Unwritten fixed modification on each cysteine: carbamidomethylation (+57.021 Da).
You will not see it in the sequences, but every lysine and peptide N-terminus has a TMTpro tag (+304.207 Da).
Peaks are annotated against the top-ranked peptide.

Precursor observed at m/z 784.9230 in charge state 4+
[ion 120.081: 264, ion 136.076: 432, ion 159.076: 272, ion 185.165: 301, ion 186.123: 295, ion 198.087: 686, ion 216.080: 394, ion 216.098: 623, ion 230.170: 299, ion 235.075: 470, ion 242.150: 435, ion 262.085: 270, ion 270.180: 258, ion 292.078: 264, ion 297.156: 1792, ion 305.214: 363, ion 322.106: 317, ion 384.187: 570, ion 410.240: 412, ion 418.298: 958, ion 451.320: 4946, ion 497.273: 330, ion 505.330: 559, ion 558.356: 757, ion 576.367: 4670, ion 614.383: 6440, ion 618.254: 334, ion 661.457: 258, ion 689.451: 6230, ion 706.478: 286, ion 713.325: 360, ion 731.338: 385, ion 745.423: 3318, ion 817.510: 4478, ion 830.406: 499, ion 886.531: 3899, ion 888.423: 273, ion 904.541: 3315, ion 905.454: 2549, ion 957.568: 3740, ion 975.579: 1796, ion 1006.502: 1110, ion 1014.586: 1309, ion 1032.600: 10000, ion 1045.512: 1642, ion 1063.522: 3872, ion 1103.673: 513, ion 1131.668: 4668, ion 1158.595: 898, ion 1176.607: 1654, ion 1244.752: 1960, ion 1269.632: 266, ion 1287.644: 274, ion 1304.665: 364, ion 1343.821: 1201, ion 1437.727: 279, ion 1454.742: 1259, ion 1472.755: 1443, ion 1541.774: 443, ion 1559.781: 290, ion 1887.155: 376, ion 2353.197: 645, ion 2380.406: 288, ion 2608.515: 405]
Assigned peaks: 451.32: y1 | 614.38: y2 | 745.42: y3 | 905.45: y4 | 1006.50: y5 | 1063.52: y6 | 1176.61: y7 | 1304.67: y8 | 1472.76: y10 | 1559.78: y11 | 418.30: b1 | 505.33: b2 | 576.37: b3 | 689.45: b4 | 817.51: b5 | 904.54: b6 | 975.58: b7 | 1032.60: b8 | 1131.67: b9 | 1244.75: b10 | 1343.82: b11 | 888.42: y4-17 | 1045.51: y6-18 | 1158.60: y7-18 | 1287.64: y8-17 | 1454.74: y10-18 | 1541.77: y11-18 | 558.36: b3-18 | 886.53: b6-18 | 957.57: b7-18 | 1014.59: b8-18 | 661.46: a4 | 1103.67: a9 | 159.08: internal SA | 198.09: internal QS-18 | 216.10: internal QS | 235.08: internal SM(+15.99) | 242.15: internal LQ | 262.09: internal TC | 270.18: internal GVI | 292.08: internal CM | 297.16: internal PAQ | 322.11: internal SM(+15.99)S | 384.19: internal SPAQ | 410.24: internal PAQL | 136.08: imm Y | 305.21: whole tag
Interpretation: ISALQSAGVIVSM(+15.99)SPAQLGTCMYK - 0.99
Monoisotopic mass: 3135.6627 Da
Precursor error: +0.0 ppm
Intensity explained: 94%
Cleavages seen: 21 of 23
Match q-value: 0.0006
Taxon: Rattus norvegicus
Neutral mass: 3135.663 Da

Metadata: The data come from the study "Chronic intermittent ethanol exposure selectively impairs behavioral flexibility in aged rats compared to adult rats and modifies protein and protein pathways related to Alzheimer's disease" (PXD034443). The biological material was derived from Rattus norvegicus. Conditions of this sample: material: hippocampus; time: aged (70 weeks old at start); tmt mix: ethanol gavage and water gavage rats; fraction: 19. Digested with trypsin. Analysis was carried out on Q Exactive HF.